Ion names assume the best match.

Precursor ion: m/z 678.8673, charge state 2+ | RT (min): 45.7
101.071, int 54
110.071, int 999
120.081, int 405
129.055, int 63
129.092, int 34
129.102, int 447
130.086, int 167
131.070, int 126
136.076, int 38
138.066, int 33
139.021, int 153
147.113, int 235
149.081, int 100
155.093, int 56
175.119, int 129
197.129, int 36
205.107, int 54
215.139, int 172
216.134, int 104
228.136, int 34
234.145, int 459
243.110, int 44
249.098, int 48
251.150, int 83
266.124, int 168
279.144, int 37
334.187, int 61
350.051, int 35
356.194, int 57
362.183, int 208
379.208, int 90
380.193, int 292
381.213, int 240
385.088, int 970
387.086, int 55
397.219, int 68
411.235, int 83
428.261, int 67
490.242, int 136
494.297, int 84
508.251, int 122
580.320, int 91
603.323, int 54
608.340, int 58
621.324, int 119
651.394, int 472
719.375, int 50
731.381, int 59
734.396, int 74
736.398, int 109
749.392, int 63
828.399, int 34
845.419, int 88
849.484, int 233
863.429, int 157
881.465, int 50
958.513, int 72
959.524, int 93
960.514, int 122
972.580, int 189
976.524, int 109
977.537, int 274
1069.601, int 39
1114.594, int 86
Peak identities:
imm(Q): 101.071
imm(H): 110.071
imm(F): 120.081
y1-H2O: 129.102
y1-NH3: 130.086
y1: 147.113
a2: 215.139
y2-H2O: 216.134
int(NL): 228.136
y2: 234.145
int(QN): 243.110
int(LH): 251.150
int(HQ): 266.124
int(LQN): 356.194
b3-H2O: 362.183
int(LHQ): 379.208
b3: 380.193
y3: 381.213
b4-H2O: 490.242
y4: 494.297
b4: 508.251
b5-H2O: 603.323
y5: 608.340
y6-NH3: 719.375
b6-H2O: 731.381
y6: 736.398
b6: 749.392
b7-H2O: 845.419
y7: 849.484
b7: 863.429
b8-H2O: 958.513
y8-H2O: 959.524
y8-NH3: 960.514
b8: 976.524
y8: 977.537
y9: 1114.594
Ranked matches:
1. ELHQLQNLFSK (99%)
Monoisotopic mass: 1355.7197 Da
Mass error: +0.2 ppm
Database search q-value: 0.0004
Protein's organism: Homo sapiens
Neutral mass: 1355.720 Da
Order not shown by the fragments: E1-L2

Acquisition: Organism: Homo sapiens. The sample: material: cultured cells incubated with human plasma; treatment: human plasma and biotin (TurboID proximity labeling); extract: streptavidin pull-down of biotinylated proteins. Digestion protease: trypsin. The instrument in this experiment was Q Exactive; ions were fragmented by HCD.